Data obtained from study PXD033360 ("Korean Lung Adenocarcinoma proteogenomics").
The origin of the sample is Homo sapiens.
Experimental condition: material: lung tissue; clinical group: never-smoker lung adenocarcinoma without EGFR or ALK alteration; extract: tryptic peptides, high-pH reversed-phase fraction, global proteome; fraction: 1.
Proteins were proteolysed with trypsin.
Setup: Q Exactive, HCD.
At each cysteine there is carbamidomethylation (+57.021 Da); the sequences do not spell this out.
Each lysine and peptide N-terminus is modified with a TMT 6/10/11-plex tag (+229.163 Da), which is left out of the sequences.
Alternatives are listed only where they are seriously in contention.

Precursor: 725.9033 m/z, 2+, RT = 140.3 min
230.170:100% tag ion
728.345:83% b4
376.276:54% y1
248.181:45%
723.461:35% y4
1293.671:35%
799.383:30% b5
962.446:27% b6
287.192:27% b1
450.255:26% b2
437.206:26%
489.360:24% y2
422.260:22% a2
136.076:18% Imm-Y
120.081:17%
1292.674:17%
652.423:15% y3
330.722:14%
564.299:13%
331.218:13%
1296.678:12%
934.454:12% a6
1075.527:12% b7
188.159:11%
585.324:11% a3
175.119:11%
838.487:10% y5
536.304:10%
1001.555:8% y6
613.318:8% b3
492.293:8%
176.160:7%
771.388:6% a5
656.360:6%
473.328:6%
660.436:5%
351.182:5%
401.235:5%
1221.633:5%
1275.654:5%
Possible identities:
1. GYYDAYLK: 0.99
PTMs: only the fixed ones | Precursor error: +0.7 ppm | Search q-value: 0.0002 | Protein match: 5-formyltetrahydrofolate cyclo-ligase (MTHFS, P49914) | Protein positions: 151-158 | Neutral mass: 1449.792 Da